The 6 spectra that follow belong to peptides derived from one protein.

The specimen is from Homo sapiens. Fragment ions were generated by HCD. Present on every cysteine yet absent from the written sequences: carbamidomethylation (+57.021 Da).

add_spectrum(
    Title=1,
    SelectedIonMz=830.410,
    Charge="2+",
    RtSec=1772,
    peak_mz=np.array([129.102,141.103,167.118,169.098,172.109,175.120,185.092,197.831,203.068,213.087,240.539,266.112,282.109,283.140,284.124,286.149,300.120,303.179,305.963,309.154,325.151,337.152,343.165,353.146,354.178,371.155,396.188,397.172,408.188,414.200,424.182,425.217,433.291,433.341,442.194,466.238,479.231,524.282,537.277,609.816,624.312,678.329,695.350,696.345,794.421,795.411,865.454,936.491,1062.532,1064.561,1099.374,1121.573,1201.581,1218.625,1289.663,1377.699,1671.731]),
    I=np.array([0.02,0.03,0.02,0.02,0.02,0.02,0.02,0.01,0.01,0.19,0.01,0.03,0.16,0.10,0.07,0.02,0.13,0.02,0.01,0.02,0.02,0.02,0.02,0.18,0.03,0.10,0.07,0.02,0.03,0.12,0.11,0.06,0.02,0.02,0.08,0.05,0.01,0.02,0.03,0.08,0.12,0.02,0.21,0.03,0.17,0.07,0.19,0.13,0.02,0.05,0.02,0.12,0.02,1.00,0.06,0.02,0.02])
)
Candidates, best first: {"APDSAPGQAAVASAYQR": "99%"}
Annotated peaks: 175.12 = y1, 303.18 = y2, 466.24 = y3, 537.28 = y4, 624.31 = y5, 695.35 = y6, 794.42 = y7, 865.45 = y8, 936.49 = y9, 1121.57 = y11, 1218.63 = y12, 609.82 = y12++, 1289.66 = y13, 169.10 = b2, 284.12 = b3, 371.16 = b4, 442.19 = b5, 286.15 = y2-NH3, 678.33 = y6-NH3, 266.11 = b3-H2O, 353.15 = b4-H2O, 424.18 = b5-H2O, 141.10 = a2, 414.20 = a5, 185.09 = PD-CO internal, 203.07 = DS internal, 213.09 = PD internal, 282.11 = PDS-H2O internal, 283.14 = PGQ internal, 300.12 = PDS internal, 354.18 = APGQ internal, 425.22 = PGQAA internal, 524.28 = PGQAAV internal

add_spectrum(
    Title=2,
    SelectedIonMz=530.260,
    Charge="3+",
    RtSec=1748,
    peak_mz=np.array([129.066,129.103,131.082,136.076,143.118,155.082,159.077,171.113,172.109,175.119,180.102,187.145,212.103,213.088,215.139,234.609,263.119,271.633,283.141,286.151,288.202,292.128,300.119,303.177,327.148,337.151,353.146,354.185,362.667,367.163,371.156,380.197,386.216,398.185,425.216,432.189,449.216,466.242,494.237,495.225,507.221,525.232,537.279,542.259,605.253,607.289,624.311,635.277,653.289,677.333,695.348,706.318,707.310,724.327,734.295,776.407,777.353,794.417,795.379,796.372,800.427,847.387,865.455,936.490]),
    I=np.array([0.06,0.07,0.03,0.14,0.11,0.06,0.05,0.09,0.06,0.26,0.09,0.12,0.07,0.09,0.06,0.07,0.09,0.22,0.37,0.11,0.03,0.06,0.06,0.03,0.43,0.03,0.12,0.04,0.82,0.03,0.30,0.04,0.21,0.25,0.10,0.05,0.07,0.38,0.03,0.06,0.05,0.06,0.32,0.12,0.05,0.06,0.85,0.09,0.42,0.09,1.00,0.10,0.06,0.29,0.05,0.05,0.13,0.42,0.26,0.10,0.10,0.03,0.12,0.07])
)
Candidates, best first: {"PDSAPGQAAVASAYQR": "90%"}
Annotated peaks: 175.12 = y1, 303.18 = y2, 466.24 = y3, 537.28 = y4, 624.31 = y5, 695.35 = y6, 794.42 = y7, 865.46 = y8, 936.49 = y9, 213.09 = b2, 300.12 = b3, 371.16 = b4, 525.23 = b6, 653.29 = b7, 724.33 = b8, 286.15 = y2-NH3, 449.22 = y3-NH3, 607.29 = y5-NH3, 677.33 = y6-H2O, 776.41 = y7-H2O, 353.15 = b4-H2O, 507.22 = b6-H2O, 635.28 = b7-H2O, 706.32 = b8-H2O, 777.35 = b9-H2O, 131.08 = SA-CO internal, 143.12 = AV-CO internal, 155.08 = PG internal, 159.08 = SA internal, 171.11 = AV internal, 283.14 = PGQ internal, 292.13 = YQ internal, 425.22 = PGQAA internal, 136.08 = immonium Y

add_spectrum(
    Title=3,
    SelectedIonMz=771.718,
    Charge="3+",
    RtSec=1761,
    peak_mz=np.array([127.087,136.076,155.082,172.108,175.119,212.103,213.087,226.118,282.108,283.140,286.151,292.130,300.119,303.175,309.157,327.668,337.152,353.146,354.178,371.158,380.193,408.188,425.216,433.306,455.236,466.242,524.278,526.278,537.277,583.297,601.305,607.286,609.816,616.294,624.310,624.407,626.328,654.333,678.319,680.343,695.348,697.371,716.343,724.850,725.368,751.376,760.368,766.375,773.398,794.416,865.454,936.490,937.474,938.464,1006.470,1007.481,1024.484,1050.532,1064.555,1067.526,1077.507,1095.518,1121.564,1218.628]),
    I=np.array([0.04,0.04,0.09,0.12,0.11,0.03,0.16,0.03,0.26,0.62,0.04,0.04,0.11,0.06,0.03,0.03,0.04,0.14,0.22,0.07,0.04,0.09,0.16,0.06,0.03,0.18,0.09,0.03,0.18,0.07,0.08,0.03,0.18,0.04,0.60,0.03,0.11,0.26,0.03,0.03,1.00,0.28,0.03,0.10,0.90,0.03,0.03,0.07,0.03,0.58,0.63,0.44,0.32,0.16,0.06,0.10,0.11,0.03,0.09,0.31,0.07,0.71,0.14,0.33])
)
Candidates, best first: {"RSPNAGAAPDSAPGQAAVASAYQR": "99%"}
Annotated peaks: 175.12 = y1, 303.18 = y2, 466.24 = y3, 537.28 = y4, 624.31 = y5, 695.35 = y6, 794.42 = y7, 865.45 = y8, 936.49 = y9, 1064.56 = y10, 1121.56 = y11, 1218.63 = y12, 609.82 = y12++, 455.24 = b4, 526.28 = b5, 583.30 = b6, 654.33 = b7, 327.67 = b7++, 725.37 = b8, 1024.48 = b11, 1095.52 = b12, 724.85 = b16++, 760.37 = b17++, 286.15 = y2-NH3, 607.29 = y5-NH3, 678.32 = y6-NH3, 601.31 = y12-NH3++, 680.34 = y14-NH3++, 354.18 = b8-H2O++, 1006.47 = b11-H2O, 1077.51 = b12-H2O, 616.29 = b14-H2O++, 716.34 = b16-NH3++, 697.37 = a8, 1067.53 = a12, 127.09 = PG-CO internal, 155.08 = PG internal, 212.10 = PN internal, 213.09 = PD internal, 226.12 = APG internal, 282.11 = PDS-H2O internal, 283.14 = PNA internal, 292.13 = YQ internal, 300.12 = PDS internal, 371.16 = APDS internal, 425.22 = PGQAA internal, 136.08 = immonium Y

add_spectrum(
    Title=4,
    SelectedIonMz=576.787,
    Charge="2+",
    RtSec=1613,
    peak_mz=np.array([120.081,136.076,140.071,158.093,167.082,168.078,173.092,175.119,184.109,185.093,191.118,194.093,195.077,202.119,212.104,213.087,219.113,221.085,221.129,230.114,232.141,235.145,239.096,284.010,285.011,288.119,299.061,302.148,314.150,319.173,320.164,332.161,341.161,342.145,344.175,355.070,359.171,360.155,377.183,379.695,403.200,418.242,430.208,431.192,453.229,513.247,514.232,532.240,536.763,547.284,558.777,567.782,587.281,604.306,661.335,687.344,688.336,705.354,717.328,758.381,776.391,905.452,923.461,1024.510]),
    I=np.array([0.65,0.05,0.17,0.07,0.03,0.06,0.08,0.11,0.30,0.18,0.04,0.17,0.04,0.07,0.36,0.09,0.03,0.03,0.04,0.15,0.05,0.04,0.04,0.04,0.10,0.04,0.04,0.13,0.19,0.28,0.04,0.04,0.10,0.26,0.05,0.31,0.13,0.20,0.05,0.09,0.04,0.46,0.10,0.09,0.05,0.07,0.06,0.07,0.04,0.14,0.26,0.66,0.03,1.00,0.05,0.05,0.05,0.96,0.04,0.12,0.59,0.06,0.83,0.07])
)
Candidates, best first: {"QTFATGEVSGR": "99%"}
Annotated peaks: 175.12 = y1, 232.14 = y2, 319.17 = y3, 418.24 = y4, 547.28 = y5, 604.31 = y6, 705.35 = y7, 776.39 = y8, 923.46 = y9, 1024.51 = y10, 230.11 = b2, 377.18 = b3, 158.09 = y1-NH3, 302.15 = y3-NH3, 587.28 = y6-NH3, 687.34 = y7-H2O, 344.18 = y7-H2O++, 758.38 = y8-H2O, 379.70 = y8-H2O++, 905.45 = y9-H2O, 453.23 = y9-H2O++, 212.10 = b2-H2O, 213.09 = b2-NH3, 359.17 = b3-H2O, 360.16 = b3-NH3, 430.21 = b4-H2O, 431.19 = b4-NH3, 532.24 = b5-NH3, 717.33 = b7-H2O, 202.12 = a2, 567.78 = precursor-H2O++, 173.09 = AT internal, 191.12 = FA-CO internal, 219.11 = FA internal, 288.12 = TGE internal, 120.08 = immonium F

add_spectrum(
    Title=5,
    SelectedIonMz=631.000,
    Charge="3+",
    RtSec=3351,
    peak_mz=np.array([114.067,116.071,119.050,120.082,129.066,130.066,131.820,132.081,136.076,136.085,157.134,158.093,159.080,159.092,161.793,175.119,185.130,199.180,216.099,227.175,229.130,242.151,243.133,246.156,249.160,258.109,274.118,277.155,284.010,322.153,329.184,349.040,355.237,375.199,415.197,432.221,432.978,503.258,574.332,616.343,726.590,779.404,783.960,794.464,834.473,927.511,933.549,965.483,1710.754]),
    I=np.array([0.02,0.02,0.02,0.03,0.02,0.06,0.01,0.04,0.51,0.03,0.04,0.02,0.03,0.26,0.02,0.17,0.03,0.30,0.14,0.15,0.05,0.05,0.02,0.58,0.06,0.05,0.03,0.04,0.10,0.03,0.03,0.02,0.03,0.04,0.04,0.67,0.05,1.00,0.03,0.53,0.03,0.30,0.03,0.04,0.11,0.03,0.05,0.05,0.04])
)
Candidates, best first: {"LLIGALEESWYLAGEAR": "90%"}
Annotated peaks: 175.12 = y1, 246.16 = y2, 375.20 = y3, 432.22 = y4, 503.26 = y5, 616.34 = y6, 779.40 = y7, 965.48 = y8, 227.18 = b2, 158.09 = y1-NH3, 229.13 = y2-NH3, 415.20 = y4-NH3, 199.18 = a2, 129.07 = GA internal, 157.13 = AL-CO internal, 185.13 = AL internal, 242.15 = IGA internal, 243.13 = LE internal, 249.16 = YL-CO internal, 258.11 = AGE internal, 274.12 = SW internal, 277.16 = YL internal, 355.24 = LIGA internal, 136.08 = immonium Y, 159.09 = immonium W

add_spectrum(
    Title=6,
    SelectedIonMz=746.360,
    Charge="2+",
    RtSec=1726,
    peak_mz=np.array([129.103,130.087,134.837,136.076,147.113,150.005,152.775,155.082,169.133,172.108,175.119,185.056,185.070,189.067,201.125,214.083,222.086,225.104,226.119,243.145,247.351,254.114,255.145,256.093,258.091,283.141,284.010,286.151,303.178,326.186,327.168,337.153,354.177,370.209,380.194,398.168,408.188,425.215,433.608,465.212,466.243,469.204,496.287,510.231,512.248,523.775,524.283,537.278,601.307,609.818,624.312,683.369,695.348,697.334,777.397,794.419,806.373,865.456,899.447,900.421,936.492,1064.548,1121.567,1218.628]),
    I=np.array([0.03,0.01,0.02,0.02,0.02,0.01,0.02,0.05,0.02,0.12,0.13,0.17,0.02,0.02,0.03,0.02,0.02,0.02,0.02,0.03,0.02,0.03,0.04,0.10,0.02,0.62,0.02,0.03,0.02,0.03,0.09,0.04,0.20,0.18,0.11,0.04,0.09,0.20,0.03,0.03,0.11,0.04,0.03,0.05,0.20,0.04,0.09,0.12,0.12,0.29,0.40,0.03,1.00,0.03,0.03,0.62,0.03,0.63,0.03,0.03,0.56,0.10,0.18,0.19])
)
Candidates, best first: {"DSAPGQAAVASAYQR": "90%"}
Annotated peaks: 175.12 = y1, 303.18 = y2, 466.24 = y3, 537.28 = y4, 624.31 = y5, 695.35 = y6, 794.42 = y7, 865.46 = y8, 936.49 = y9, 1064.55 = y10, 1121.57 = y11, 1218.63 = y12, 609.82 = y12++, 286.15 = y2-NH3, 777.40 = y7-NH3, 523.78 = y10-H2O++, 601.31 = y12-NH3++, 185.06 = b2-H2O, 256.09 = b3-H2O, 155.08 = PG internal, 226.12 = APG internal, 283.14 = PGQ internal, 354.18 = APGQ internal, 370.21 = QAAV internal, 425.22 = PGQAA internal, 524.28 = PGQAAV internal, 136.08 = immonium Y

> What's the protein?
Phenylethanolamine N-methyltransferase (PNMT, P11086).

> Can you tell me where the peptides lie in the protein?
RSPNAGAAPDSAPGQAAVASAYQR (6-29), APDSAPGQAAVASAYQR (13-29), PDSAPGQAAVASAYQR (14-29), DSAPGQAAVASAYQR (15-29), QTFATGEVSGR (63-73), LLIGALEESWYLAGEAR (212-228).

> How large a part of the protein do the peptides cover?
52 of 282 residues (18%).